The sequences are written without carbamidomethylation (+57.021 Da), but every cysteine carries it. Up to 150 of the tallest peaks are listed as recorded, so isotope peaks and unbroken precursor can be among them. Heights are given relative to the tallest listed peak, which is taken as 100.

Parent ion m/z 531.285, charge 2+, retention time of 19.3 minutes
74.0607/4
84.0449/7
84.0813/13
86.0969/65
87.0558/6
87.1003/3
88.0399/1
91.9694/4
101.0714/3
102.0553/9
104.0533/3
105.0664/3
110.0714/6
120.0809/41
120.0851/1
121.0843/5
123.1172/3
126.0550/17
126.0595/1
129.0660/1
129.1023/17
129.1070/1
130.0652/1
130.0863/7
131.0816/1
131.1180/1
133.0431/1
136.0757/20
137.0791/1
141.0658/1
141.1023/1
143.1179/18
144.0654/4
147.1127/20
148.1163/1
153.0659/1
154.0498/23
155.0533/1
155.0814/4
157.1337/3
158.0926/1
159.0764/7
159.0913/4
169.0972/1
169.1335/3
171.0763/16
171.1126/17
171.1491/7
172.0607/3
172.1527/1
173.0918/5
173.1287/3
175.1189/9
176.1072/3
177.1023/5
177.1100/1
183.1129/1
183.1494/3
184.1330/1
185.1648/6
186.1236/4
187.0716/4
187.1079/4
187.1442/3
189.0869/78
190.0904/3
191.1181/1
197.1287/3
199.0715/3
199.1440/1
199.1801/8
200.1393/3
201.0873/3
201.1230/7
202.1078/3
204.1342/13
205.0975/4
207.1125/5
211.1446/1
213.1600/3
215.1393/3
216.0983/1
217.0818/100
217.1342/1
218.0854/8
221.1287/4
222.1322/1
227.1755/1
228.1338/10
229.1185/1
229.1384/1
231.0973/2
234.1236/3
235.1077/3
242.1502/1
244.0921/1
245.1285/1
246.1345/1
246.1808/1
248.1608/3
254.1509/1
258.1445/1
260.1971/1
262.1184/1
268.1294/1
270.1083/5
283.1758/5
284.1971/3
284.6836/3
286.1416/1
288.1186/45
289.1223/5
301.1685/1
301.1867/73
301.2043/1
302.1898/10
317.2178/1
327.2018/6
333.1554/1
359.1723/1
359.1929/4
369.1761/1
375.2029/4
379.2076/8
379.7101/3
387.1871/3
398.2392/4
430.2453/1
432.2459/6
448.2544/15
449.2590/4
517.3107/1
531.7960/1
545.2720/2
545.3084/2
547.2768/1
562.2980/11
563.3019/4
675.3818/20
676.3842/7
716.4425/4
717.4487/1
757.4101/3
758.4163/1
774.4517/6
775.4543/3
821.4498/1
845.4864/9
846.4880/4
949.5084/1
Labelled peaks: imm(E-H2O) at 84.0449, imm(K-NH3) at 84.0813, imm(L/I) at 86.0969, imm(N) at 87.0558, imm(L/I) 13C at 87.1003, imm(E) at 102.0553, imm(F) at 120.0809, imm(F) 13C at 121.0843, y_1-H2O at 129.1023, y_1-NH3 at 130.0863, int AV-CO at 143.1179, y_1 at 147.1127, y_1 13C at 148.1163, int PG at 155.0814, int AV at 171.1126, int EA-CO at 173.0918, int VI-CO at 185.1648, y_2-H2O at 186.1236, y_2-NH3 at 187.1079, a_2 at 189.0869, a_2 13C at 190.0904, b_2-H2O at 199.0715, int IN-CO at 200.1393, int EA at 201.0873, y_2 at 204.1342, int VI at 213.1600, b_2 at 217.0818, int FP-CO at 217.1342, b_2 13C at 218.0854, int IN at 228.1338, int IN 13C at 229.1384, int NF-CO at 234.1236, int FP at 245.1285, int NF at 262.1184, b_3-H2O at 270.1083, y_3-H2O at 283.1758, int AVI at 284.1971, b_3 at 288.1186, b_3 13C at 289.1223, y_3 at 301.1867, y_3 13C at 302.1898, int VIN at 327.2018, int NFP at 359.1723, a_4 at 359.1929, b_4-H2O at 369.1761, int INF at 375.2029, b_4 at 387.1871, int AVIN at 398.2392, y_4-H2O at 430.2453, y_4 at 448.2544, y_4 13C at 449.2590, y_5-NH3 at 545.2720, y_5 at 562.2980, y_5 13C at 563.3019, y_6 at 675.3818, y_6 13C at 676.3842, y_7 at 774.4517, y_7 13C at 775.4543, y_8 at 845.4864, y_8 13C at 846.4880
Matches: {"SEAVINFPGK": "very strong"}
Formula: C48H76N12O15; Calculated mass: 1060.5553 Da; Intensity explained: 72%; Cleavages seen: 8 of 9; Neutral mass: 1060.555 Da; Stretches of unproven order: S1-E2

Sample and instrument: Cleaved with trypsin. Run on Q Exactive, fragmented with HCD.